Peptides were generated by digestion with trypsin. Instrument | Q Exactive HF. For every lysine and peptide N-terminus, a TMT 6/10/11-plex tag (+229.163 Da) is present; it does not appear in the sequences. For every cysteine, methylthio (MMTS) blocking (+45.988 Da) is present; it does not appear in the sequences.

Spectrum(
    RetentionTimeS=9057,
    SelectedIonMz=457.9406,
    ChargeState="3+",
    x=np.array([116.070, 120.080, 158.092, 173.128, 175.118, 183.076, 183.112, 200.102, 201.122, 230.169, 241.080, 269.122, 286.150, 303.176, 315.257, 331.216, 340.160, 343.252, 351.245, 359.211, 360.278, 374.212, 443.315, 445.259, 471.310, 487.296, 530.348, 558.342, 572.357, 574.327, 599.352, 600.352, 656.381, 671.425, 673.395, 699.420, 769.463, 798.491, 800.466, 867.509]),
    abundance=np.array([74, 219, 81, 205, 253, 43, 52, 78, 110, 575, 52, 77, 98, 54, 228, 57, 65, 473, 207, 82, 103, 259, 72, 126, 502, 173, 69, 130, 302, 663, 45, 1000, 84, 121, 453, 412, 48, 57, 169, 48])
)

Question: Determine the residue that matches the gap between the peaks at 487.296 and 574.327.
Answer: A difference of 87.031 is observed; it matches serine (S), residue mass 87.032.

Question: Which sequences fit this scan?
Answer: IQEVVSLAQR [99%]

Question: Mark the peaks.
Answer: 600.35 b3; 574.33 y5; 230.17 cleaved tag; 471.31 b2; 343.25 b1; 673.40 y6; 699.42 b4; 572.36 a3; 374.21 y3; 175.12 y1; 315.26 a1; 173.13 internal SL-CO; 487.30 y4; 671.43 a4; 201.12 internal SL; 286.15 y2-NH3; 158.09 y1-NH3; 200.10 internal AQ; 443.32 a2; 798.49 b5; 303.18 y2; 183.11 internal SL-H2O; 867.51 b6-H2O